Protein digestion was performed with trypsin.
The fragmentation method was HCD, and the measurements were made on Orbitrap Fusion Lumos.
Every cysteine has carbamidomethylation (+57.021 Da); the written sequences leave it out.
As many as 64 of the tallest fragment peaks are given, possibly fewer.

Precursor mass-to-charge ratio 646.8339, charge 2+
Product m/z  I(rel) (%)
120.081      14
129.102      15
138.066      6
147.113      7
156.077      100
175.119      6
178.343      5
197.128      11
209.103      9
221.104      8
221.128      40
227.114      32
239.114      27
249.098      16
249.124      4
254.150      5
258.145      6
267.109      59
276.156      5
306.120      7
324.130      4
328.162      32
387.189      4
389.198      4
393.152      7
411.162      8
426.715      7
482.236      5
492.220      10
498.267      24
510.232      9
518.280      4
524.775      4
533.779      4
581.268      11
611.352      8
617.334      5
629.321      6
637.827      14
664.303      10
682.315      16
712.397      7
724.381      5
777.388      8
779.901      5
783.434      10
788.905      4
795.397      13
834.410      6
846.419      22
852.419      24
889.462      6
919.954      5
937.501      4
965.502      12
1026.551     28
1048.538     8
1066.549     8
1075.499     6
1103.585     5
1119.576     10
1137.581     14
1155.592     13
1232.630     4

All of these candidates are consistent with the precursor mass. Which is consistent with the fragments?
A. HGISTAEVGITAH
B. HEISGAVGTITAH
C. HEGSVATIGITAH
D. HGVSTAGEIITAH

HEGSVATIGITAH, option C.

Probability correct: 99%
Marked peaks: 156.077 [y_1], 227.114 [y_2], 328.162 [y_3], 498.267 [y_5], 611.352 [y_6], 712.397 [y_7], 783.434 [y_8], 1026.551 [y_11], 1155.592 [y_12], 267.109 [b_2], 324.130 [b_3], 411.162 [b_4], 510.232 [b_5], 581.268 [b_6], 682.315 [b_7], 795.397 [b_8], 852.419 [b_9], 426.715 [b_9^2], 965.502 [b_10], 1066.549 [b_11], 533.779 [b_11^2], 1137.581 [b_12], 138.066 [y_1-H2O], 209.103 [y_2-H2O], 249.098 [b_2-H2O], 306.120 [b_3-H2O], 393.152 [b_4-H2O], 492.220 [b_5-H2O], 664.303 [b_7-H2O], 777.388 [b_8-H2O], 389.198 [b_8-H2O^2], 834.410 [b_9-H2O], 1048.538 [b_11-H2O], 524.775 [b_11-H2O^2], 1119.576 [b_12-H2O], 239.114 [a_2], 482.236 [a_5], 637.827 [precursor-H2O^2], 258.145 [int. SVA]